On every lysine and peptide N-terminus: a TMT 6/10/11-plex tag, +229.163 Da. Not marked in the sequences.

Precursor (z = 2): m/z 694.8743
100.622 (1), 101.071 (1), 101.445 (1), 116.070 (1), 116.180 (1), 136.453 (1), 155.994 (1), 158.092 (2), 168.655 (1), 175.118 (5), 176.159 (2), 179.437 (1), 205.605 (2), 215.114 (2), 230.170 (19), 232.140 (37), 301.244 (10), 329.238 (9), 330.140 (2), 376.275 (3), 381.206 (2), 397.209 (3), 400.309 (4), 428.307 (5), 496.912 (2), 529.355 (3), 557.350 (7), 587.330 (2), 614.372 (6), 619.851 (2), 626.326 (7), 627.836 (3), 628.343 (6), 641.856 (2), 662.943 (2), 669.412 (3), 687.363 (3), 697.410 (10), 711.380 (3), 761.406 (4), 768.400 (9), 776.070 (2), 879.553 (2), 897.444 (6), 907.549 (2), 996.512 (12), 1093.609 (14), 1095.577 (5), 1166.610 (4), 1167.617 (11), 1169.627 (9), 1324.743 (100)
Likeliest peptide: VVEGM[+15.9949]PLADGR, probability 0.99
PTMs: oxidation on M5 | Formula: C56[13C]4H102N15[15N]O19S | Calculated mass: 1387.7332 Da | Mass error: +0.6 ppm | Backbone bonds with an ion: 7 of 10 | From protein: Delta(14)-sterol reductase LBR (LBR, A0A8C0SLC1) | Protein's organism: Canis lupus | Neutral mass: 1387.734 Da
What each peak is: 175.118 is y1 | 232.140 is y2 | 628.343 is y6 | 329.238 is b1 | 428.307 is b2 | 557.350 is b3 | 614.372 is b4 | 761.406 is b5 | 158.092 is y1-NH3 | 215.114 is y2-NH3 | 330.140 is y3-NH3 | 711.380 is y7-CH4SO | 768.400 is y8-CH4SO | 897.444 is y9-CH4SO | 996.512 is y10-CH4SO | 697.410 is b5-CH4SO | 907.549 is b7-CH4SO | 1093.609 is b9-CH4SO | 301.244 is a1 | 400.309 is a2 | 529.355 is a3 | 397.209 is int PLAD | 230.170 is intact tag

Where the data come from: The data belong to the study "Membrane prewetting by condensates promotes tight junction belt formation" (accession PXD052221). The biological material was derived from Canis lupus familiaris. Recorded for this sample: strain: MDCK-II. Digestion of the proteins employed trypsin. Spectrometer: Orbitrap Fusion Lumos.